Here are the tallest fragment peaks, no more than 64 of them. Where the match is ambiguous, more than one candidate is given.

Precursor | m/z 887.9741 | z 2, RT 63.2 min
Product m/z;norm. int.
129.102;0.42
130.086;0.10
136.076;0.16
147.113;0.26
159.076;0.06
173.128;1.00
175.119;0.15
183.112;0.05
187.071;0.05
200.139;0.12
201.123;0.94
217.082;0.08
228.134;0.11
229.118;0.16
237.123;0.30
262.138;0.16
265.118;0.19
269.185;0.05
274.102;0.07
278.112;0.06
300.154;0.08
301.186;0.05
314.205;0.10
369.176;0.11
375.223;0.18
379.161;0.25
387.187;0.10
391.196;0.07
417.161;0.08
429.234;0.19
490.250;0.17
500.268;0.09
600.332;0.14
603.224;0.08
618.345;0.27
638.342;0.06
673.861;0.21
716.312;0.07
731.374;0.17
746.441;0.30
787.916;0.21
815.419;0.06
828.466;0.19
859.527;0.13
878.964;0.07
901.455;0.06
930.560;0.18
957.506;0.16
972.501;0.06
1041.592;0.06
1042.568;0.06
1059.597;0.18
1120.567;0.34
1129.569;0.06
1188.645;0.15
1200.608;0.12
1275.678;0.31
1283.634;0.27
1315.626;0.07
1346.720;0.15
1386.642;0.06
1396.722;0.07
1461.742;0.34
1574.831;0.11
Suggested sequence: SLLDASEEAIKKDLDK, 99%
PTMs: none; Bond coverage: 14 of 15; Organism: Homo sapiens; Neutral mass: 1773.934 Da
Annotation: 129.102 = y1-H2O; 130.086 = y1-NH3; 147.113 = y1; 159.076 = internal AS; 173.128 = a2; 183.112 = b2-H2O; 187.071 = internal DA; 201.123 = b2; 217.082 = internal SE; 229.118 = internal LD; 262.138 = y2; 274.102 = internal DAS; 300.154 = internal LDA; 314.205 = b3; 375.223 = y3; 387.187 = internal LDAS; 417.161 = internal ASEE; 429.234 = b4; 490.250 = y4; 500.268 = b5; 600.332 = y5-H2O; 618.345 = y5; 638.342 = y11²⁺; 673.861 = y12²⁺; 731.374 = y13²⁺; 746.441 = y6; 787.916 = y14²⁺; 859.527 = y7; 878.964 = p-H2O²⁺; 930.560 = y8; 1041.592 = y9-H2O; 1042.568 = y9-NH3; 1059.597 = y9; 1188.645 = y10; 1275.678 = y11; 1346.720 = y12; 1461.742 = y13; 1574.831 = y14

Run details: Sample species: Homo sapiens. Digest: trypsin. Tandem mass spectra were obtained by HCD.